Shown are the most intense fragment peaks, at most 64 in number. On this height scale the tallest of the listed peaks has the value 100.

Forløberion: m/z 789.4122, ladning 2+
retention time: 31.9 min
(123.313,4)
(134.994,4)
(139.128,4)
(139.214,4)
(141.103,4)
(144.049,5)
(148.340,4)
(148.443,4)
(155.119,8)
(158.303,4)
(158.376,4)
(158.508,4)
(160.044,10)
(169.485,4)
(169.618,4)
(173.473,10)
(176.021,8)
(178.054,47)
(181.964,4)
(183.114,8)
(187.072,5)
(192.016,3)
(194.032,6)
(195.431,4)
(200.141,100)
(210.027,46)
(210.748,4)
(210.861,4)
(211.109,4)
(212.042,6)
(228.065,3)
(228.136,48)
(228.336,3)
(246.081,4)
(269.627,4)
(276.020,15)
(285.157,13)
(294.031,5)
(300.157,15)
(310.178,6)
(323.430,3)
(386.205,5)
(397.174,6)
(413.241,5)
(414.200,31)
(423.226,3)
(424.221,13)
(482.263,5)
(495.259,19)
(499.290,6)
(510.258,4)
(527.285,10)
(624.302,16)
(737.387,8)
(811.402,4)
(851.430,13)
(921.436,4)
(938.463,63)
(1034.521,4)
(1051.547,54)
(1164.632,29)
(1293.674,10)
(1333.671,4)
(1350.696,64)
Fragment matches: 310.178 y2 +YK, 424.221 y3 +N, 495.259 y4 +A, 624.302 y5 +E, 737.387 y6 +L, 851.430 y7 +N, 938.463 y8 +S, 1051.547 y9 +I, 1164.632 y10 +I, 1293.674 y11 +E, 1350.696 y12 +G, 228.136 b2 +NI, 285.157 b3 +G, 414.200 b4 +E, 527.285 b5 +I, 921.436 y8-NH3, 1034.521 y9-NH3, 1333.671 y12-NH3, 211.109 b2-NH3, 397.174 b4-NH3, 510.258 b5-NH3, 200.141 a2, 386.205 a4, 499.290 a5, 187.072 int. GE, 300.157 int. IGE, 413.241 int. IGEI
Possible peptides:
- NIGEIISNLEANYK (prob. 0.99)
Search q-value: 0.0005; Protein match: Putative molybdopterin synthase subunit 1 (moaD, Q1PUP8); Residues: 27-40; Protein's organism: Kuenenia stuttgartiensis; Observed mass: 1576.810 Da

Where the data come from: The sample analysed here came from Candidatus Kuenenia stuttgartensis. Cleaved with trypsin. Mass spectrometer: Orbitrap Fusion. Fragmentation method: HCD.